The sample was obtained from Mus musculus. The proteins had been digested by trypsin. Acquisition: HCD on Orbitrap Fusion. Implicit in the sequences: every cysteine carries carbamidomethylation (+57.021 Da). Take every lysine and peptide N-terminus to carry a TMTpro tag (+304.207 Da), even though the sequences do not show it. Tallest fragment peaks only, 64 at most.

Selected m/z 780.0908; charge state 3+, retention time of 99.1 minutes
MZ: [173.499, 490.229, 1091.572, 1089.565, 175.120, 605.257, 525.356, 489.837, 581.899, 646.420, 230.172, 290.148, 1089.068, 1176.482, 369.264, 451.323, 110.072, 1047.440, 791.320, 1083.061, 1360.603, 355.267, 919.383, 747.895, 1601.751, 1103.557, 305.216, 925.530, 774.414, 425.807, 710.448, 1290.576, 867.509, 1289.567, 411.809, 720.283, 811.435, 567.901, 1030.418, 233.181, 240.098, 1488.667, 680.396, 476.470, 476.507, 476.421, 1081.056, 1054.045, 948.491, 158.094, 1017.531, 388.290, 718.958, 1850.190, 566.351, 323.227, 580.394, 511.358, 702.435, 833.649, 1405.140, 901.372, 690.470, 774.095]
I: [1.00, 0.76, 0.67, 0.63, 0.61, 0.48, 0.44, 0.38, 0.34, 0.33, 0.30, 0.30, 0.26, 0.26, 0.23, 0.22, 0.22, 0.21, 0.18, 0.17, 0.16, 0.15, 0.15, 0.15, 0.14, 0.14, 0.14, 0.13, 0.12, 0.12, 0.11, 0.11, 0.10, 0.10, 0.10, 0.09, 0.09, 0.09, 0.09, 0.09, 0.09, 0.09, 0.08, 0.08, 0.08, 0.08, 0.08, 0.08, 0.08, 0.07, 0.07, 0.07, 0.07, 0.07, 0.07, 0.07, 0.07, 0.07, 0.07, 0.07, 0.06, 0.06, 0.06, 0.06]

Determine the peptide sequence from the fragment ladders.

With m/z 780.0908 and charge 3+, the precursor has a neutral mass of 2337.251 Da.

Here is the y series, read from the C-terminus and starting from water plus a proton (19.018):
y1 175.120: +156.102 = R
y2 290.148: +115.028 = D
y4 490.229: +200.081 = tentatively A + E, order unknown
y5 605.257: +115.028 = D
y6 720.283: +115.026 = D
y7 791.320: +71.037 = A
y8 919.383: +128.063 = Q
y9 1047.440: +128.057 = Q
y10 1176.482: +129.042 = a mass that would fit E
y11 1289.567: +113.085 = L/I
y12 1360.603: +71.036 = A
y13 1488.667: +128.064 = Q
y14 1601.751: +113.084 = L/I
Last y ion to whole peptide (MH+): 736.51 = K(+304.21) with the terminal +304.21

What the steps support is KLQAL[129.042]QQADD[200.081]DR; they leave the rest open. Each L may be isoleucine.

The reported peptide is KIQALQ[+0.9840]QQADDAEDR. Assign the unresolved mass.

- Q[+0.9840]: calculated 129.043, observed 129.042
- AE: calculated 200.080, observed 200.081
The peptide's calculated mass is 2337.242 Da.

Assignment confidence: 99%
Ions assigned:
ion	m/z
y4	490.229
y1	175.120
y5	605.257
b4++	525.356
b3++	489.837
b5++	581.899
b6++	646.420
y2	290.148
y10	1176.482
b1++	369.264
y9	1047.440
y7	791.320
y12	1360.603
y8	919.383
y14	1601.751
cleaved tag	305.216
parent-NH3+++	774.414
b2++	425.807
b7++	710.448
y11 M+1	1290.576
b10++	867.509
y11	1289.567
y6	720.283
y9-NH3	1030.418
y13	1488.667
y1-NH3	158.094
y8-H2O	901.372
parent-H2O+++	774.095